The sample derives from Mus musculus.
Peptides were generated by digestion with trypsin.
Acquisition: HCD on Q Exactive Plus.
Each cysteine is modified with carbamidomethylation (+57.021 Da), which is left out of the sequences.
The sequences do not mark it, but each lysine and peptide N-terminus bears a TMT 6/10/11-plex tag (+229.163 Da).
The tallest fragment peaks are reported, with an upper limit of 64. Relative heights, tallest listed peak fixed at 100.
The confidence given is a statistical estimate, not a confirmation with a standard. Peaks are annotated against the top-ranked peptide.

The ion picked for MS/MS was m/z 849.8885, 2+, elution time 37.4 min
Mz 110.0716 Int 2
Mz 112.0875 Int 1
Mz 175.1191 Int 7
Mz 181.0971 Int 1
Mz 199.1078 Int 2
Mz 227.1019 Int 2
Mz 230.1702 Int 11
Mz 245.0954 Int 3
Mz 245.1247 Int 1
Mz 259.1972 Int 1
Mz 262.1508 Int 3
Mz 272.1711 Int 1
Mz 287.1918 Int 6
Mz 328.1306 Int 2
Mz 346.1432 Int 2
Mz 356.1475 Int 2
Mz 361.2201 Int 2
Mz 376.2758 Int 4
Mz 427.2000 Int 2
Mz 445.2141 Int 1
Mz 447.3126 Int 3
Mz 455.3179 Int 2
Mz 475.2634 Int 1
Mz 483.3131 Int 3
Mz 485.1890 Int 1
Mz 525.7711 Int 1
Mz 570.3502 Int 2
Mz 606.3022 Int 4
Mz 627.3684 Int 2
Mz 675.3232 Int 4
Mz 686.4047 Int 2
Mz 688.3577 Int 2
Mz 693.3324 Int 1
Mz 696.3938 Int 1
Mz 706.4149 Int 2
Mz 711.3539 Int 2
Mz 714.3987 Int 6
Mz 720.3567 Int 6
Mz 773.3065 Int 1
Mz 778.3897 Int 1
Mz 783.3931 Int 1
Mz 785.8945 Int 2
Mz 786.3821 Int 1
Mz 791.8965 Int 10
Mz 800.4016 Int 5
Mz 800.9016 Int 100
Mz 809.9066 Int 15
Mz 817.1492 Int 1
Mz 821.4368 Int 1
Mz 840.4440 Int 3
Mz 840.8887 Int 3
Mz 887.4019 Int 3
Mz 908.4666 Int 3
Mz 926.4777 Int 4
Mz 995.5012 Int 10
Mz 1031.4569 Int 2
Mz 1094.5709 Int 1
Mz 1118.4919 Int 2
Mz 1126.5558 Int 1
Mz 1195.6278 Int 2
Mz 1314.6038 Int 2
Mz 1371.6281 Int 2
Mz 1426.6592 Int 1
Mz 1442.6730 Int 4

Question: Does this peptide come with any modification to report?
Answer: Yes, the peptide is modified: phosphorylation on S9.

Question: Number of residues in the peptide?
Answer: 14 residues long.

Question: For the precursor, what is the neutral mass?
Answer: Multiplying (m/z − 1.00728) by 2 gives a neutral mass of 1697.762 Da.

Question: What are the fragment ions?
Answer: 175.1191 y1, 262.1508 y2, 361.2201 y3, 475.2634 y4, 606.3022 y5, 773.3065 y6, 287.1918 b1, 483.3131 b3, 570.3502 b4, 627.3684 b5, 714.3987 b6, 926.4777 b8, 245.1247 y2-NH3, 675.3232 y6-H3PO4, 887.4019 y8-H3PO4, 1031.4569 y10-H3PO4, 1118.4919 y11-H3PO4, 1314.6038 y13-H3PO4, 696.3938 b6-H2O, 908.4666 b8-H2O, 995.5012 b9-H3PO4, 259.1972 a1, 455.3179 a3, 686.4047 a6, 800.9016 parent-H3PO4^2+, 840.8887 parent-H2O^2+, 112.0875 immonium R-NH3, 230.1702 whole tag

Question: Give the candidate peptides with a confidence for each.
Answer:
#1 GPVSGSPDS[Phospho]MNVSR: 99%

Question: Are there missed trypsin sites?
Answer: Missed sites: 0.

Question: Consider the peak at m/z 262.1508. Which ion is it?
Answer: That peak, m/z 262.1508, is y2: the last 2 residues (SR), charge 1+.

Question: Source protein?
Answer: Inhibitor of nuclear factor kappa-B kinase subunit beta (Ikbkb, O88351), residues 667 to 680.